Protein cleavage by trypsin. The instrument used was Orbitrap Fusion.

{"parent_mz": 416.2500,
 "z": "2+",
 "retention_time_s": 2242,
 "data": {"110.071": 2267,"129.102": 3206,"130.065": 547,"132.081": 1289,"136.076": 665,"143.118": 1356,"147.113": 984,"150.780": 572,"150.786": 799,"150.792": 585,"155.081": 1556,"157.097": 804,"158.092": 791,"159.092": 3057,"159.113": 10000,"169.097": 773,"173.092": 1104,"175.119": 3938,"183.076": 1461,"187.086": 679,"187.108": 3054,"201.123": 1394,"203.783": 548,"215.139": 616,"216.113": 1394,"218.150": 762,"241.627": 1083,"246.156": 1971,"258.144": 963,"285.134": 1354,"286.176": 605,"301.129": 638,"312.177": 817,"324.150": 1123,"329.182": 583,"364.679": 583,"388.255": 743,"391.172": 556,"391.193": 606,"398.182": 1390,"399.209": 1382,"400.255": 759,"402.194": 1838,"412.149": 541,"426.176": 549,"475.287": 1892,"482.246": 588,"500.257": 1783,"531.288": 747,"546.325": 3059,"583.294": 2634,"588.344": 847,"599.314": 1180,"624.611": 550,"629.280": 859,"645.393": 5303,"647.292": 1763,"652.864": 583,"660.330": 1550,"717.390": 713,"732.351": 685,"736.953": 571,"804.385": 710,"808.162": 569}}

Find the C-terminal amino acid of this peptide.
That is lysine (K).

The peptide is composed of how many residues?
9 residues in total.

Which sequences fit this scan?
SVVASGLAK 0.99

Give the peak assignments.
y1-H2O at 129.102 | y1 at 147.113 | a2 at 159.113 | b2-H2O at 169.097 | b2 at 187.108 | y2-NH3 at 201.123 | y2 at 218.150 | internal-VAS at 258.144 | b3 at 286.176 | internal-ASGL at 329.182 | y4 at 388.255 | y5 at 475.287 | y6 at 546.325 | y7 at 645.393

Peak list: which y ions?
y1, y2, y4, y5, y6 and y7.